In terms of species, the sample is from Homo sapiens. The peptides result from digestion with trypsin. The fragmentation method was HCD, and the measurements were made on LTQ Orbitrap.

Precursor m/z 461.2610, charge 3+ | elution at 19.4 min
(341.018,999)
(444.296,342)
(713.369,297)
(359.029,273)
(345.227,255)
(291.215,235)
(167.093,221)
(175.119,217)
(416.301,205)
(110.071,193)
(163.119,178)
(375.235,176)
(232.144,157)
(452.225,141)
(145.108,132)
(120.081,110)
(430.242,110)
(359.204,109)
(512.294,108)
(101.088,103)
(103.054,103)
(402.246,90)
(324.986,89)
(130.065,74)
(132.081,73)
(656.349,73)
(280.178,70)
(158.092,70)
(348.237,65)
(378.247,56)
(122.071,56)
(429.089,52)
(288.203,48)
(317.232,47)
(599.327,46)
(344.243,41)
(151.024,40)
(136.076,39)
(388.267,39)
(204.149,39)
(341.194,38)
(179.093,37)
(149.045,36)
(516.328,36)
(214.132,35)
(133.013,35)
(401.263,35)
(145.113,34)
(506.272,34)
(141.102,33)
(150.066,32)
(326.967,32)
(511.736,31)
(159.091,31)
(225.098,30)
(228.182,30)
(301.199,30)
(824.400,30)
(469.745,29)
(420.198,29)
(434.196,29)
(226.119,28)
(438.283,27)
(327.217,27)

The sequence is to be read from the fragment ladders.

The precursor at m/z 461.2610, charge 3+, has a neutral mass of 1380.761 Da.

Series: y; read from: C-terminus; start: water plus a proton (19.018):
y1 175.119: +156.101 = R
y2 288.203: +113.084 = L/I
y3 375.235: +87.032 = S
y4 512.294: +137.059 = H
y5 599.327: +87.033 = S
y6 656.349: +57.022 = G
y7 713.369: +57.020 = G
Step from the final y ion to the whole peptide (MH+): 668.40 = an unread stretch

b series, N-terminal residue first, counted from a proton (1.007):
b1 232.144: +231.137 = S with the terminal +144.10
b2 345.227: +113.083 = L/I
b3 444.296: +99.069 = V

From b 444.296, y 713.369 and the neutral mass: 225.11 = a mass that would fit P + Q

What the steps support is [+144.1021]-SLV<225.11>GGSHSLR; they leave the rest open. Each L may be isoleucine.

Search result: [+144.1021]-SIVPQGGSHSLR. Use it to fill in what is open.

225.11: PQ, 225.111 by calculation
Its calculated mass is 1380.760 Da, and the precursor gives 1380.761.

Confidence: 99%
Fragment matches: 110.071 (Imm-H) | 145.108 (whole tag) | 158.092 (y1-NH3) | 175.119 (y1) | 204.149 (a1) | 232.144 (b1) | 288.203 (y2) | 317.232 (a2) | 327.217 (b2-H2O) | 345.227 (b2) | 375.235 (y3) | 416.301 (a3) | 444.296 (b3) | 469.745 (y9²⁺) | 512.294 (y4) | 599.327 (y5) | 656.349 (y6) | 713.369 (y7) | 824.400 (y8-NH3)